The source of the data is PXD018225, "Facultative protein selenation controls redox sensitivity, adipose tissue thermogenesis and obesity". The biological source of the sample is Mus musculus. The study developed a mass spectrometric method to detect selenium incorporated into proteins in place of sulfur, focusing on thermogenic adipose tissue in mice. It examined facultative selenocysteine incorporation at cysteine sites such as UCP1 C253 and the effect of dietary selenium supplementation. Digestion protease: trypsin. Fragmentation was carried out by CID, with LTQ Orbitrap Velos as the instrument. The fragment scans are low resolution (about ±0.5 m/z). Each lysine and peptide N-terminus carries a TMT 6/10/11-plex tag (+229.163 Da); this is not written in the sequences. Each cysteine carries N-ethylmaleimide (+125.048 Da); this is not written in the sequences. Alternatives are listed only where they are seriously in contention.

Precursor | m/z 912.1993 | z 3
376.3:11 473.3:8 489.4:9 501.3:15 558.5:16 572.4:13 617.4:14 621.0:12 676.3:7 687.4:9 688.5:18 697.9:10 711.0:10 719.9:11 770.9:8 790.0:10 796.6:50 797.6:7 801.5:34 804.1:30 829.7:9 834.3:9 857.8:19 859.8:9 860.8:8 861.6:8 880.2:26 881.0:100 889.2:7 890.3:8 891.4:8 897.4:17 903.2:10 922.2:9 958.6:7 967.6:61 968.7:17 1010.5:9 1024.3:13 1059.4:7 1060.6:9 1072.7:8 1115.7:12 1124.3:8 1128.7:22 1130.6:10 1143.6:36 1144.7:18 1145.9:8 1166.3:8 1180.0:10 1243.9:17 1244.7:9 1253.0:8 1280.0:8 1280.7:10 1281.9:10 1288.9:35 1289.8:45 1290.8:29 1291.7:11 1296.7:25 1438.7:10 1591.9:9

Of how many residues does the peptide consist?
Residues: 19.

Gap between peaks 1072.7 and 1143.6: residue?
A difference of 70.9 is observed; it matches alanine (A), residue mass 71.0.

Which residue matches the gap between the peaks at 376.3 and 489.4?
The gap equals 113.1 and corresponds to leucine or isoleucine (L/I), which has a residue mass of 113.1.

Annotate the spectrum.
y(1) (376.3) | y(2) (489.4) | y(3) (617.4) | y(4) (688.5) | y(5) (801.5) | y(8) (1128.7) | y(10) (1296.7) | y(13) (1591.9) | y(13)++ (796.6) | b(4)++ (501.3) | b(5) (1072.7) | b(6) (1143.6) | b(6)++ (572.4) | b(7)++ (621.0) | b(9) (1438.7) | b(9)++ (719.9) | b(11)++ (804.1) | b(14)++ (967.6) | b(15)++ (1024.3) | b(16)++ (1059.4) | b(14)-H2O++ (958.6) | a(6) (1115.7) | b(9)-H2O++ or y(18)-H2O+++ (711.0) | b(6) isotope (1144.7)

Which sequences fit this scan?
KREEAAPPTPAPDDLAQLK (near certain)